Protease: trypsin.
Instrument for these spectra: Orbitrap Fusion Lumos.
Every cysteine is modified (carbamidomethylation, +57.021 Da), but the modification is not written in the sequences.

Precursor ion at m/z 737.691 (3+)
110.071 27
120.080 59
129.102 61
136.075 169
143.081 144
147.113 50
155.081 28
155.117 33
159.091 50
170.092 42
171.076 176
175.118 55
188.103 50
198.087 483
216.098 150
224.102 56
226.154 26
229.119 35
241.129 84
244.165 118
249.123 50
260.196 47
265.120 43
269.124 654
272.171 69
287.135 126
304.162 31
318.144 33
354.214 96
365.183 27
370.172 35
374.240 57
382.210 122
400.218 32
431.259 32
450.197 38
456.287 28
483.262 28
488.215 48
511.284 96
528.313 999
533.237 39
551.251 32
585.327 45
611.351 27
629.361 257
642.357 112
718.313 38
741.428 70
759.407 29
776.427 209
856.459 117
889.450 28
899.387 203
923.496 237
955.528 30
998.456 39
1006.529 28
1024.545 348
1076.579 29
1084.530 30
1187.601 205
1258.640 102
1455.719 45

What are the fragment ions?
175.118 y1 +R | 272.171 y2 +P | 456.287 y4 +IA | 585.327 y5 +E | 642.357 y6 +G | 741.428 y7 +V | 856.459 y8 +D | 955.528 y9 +V | 899.387 b8 | 450.197 b8^2+ | 998.456 b9 +V | 718.313 b7-18 | 110.071 immonium H | 136.075 immonium Y

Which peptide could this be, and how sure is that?
HPDADSLYVEEVDVGEIAPR
Conf.: 0.99
Lower-ranked matches: none found

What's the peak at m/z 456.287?
The peak at m/z 456.287 is y4: the last 4 residues (IAPR), charge 1+.

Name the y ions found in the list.
y1, y2, y4, y5, y6, y7, y8 and y9.

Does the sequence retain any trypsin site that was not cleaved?
The peptide contains none.

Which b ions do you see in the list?
b8 and b9.